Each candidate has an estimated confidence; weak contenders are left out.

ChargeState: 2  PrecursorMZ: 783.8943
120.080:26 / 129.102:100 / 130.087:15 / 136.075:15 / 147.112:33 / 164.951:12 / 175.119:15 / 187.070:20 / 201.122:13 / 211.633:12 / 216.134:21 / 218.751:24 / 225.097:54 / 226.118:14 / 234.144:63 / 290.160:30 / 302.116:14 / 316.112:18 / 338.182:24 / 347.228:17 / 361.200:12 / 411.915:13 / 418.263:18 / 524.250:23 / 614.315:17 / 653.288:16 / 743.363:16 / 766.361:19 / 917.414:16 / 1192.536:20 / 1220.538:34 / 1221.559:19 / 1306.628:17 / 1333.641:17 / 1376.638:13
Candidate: RETVGAESSMTALSK
Assignment confidence: 0.99
Other contenders: none close
PTMs: none; Formula: C63H111N19O25S; Calculated monoisotopic mass: 1565.7719 Da; Mass error: +1.4 ppm; Intensity explained: 45%; Bond coverage: 7 of 14; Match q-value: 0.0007; Peptide ends: one end was not made by the enzyme; Order not shown by the fragments: R1-A6, M10-T11
Assigned peaks: {"y1-H2O": 129.102, "y1-NH3": 130.087, "y1": 147.112, "y2-H2O": 216.134, "y2": 234.144, "y3": 347.228, "y4": 418.263, "b6": 614.315, "b7": 743.363, "b9": 917.414, "b12": 1220.538, "b13": 1333.641}

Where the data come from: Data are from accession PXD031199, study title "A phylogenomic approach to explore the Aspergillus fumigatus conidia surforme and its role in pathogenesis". Recorded for this sample: material: conidial surface peptides (trypsin shaving); medium: potato dextrose agar. The digestion used trypsin. Instrument used: Q Exactive HF.